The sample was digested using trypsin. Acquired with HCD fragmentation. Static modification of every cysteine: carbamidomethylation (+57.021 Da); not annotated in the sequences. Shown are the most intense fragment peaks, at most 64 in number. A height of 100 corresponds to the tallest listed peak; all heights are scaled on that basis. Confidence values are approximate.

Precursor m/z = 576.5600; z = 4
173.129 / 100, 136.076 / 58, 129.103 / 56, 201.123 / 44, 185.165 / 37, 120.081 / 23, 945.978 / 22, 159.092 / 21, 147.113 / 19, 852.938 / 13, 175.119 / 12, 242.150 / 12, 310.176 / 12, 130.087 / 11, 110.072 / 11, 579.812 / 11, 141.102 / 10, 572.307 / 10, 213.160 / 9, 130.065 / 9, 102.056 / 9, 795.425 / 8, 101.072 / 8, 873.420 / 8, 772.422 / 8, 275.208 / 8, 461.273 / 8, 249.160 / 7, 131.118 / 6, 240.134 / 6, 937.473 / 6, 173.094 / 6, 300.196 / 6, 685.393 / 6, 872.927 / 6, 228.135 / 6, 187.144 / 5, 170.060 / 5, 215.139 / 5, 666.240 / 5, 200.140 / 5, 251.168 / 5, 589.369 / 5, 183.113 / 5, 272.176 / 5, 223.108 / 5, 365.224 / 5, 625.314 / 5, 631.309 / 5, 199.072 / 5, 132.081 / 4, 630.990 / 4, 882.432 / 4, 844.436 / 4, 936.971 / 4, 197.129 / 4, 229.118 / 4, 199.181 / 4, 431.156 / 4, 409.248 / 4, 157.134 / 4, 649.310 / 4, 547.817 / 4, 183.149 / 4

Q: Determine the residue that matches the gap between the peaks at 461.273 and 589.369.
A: Gap: 128.096 | Match: lysine (K) | Residue mass: 128.095

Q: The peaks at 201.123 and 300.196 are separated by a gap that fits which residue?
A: The gap equals 99.073 and corresponds to valine (V), which has a residue mass of 99.068.

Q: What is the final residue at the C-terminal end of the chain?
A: Residue: lysine (K).

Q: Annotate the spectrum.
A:
147.11 → y1
275.21 → y2
461.27 → y4
589.37 → y5
197.13 → y5^3
795.43 → y13^2
852.94 → y14^2
945.98 → y15^2
630.99 → y15^3
201.12 → b2
300.20 → b3
129.10 → y1-H2O
130.09 → y1-NH3
936.97 → y15-H2O^2
937.47 → y15-NH3^2
183.11 → b2-H2O
173.13 → a2
572.31 → precursor-NH3^4
185.17 → int LV-CO
187.14 → int LT-CO
213.16 → int LV
215.14 → int LT
242.15 → int IQ
101.07 → imm. Q
102.06 → imm. E
159.09 → imm. W

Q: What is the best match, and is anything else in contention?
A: SLVIWDNDRLTCIQKGEKK - 99%

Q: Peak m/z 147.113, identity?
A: m/z 147.113 is due to y1, that is, the last residue (K), charge 1+.

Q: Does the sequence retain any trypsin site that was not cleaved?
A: 3 (after R9, K15 and K18).

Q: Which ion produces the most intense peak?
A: m/z: 173.129 | Ion: a2 | Description: the first 2 residues (SL), charge 1+, minus CO

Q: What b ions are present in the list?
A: b2 and b3.